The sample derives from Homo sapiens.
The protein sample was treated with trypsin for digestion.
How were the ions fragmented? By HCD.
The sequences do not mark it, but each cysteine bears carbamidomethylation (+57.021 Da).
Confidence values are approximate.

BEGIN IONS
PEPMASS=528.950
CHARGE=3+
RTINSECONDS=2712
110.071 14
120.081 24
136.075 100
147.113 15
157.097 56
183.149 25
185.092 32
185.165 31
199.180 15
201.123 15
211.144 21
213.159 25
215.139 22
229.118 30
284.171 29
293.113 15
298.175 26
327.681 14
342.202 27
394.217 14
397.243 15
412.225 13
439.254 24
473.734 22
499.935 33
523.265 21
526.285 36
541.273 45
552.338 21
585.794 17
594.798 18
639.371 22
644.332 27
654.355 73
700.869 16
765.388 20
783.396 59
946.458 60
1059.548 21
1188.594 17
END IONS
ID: SPLVQ(deam)IYEIEQHK [0.90]
PTMs: deamidation on Q5
Chemical formula: C72H113N17O23
Protein: 5'-AMP-activated protein kinase subunit gamma-3 (PRKAG3, Q9UGI9)
Taxon: Homo sapiens
Neutral mass: 1583.828 Da
Order taken from the database: none
Annotation:
110.071 → imm H
136.075 → imm Y
147.113 → y1
157.097 → a2
183.149 → int(PL-CO)
185.092 → b2
185.165 → int(LV-CO)
201.123 → int(VQ(deam)-CO)
211.144 → int(PL)
213.159 → int(LV)
229.118 → int(VQ(deam))
284.171 → y2
293.113 → int(YE)
298.175 → b3
327.681 → y5^2
342.202 → int(LVQ(deam))
394.217 → y3-H2O
397.243 → b4
412.225 → y3
439.254 → int(PLVQ(deam))
473.734 → y7^2
499.935 → y12^3
523.265 → precursor-NH3^3
526.285 → b5
541.273 → y4
552.338 → int(PLVQ(deam)I)
585.794 → y9-H2O^2
594.798 → y9^2
639.371 → b6
644.332 → y10^2
654.355 → y5
700.869 → y11^2
765.388 → y6-H2O
783.396 → y6
946.458 → y7
1059.548 → y8
1188.594 → y9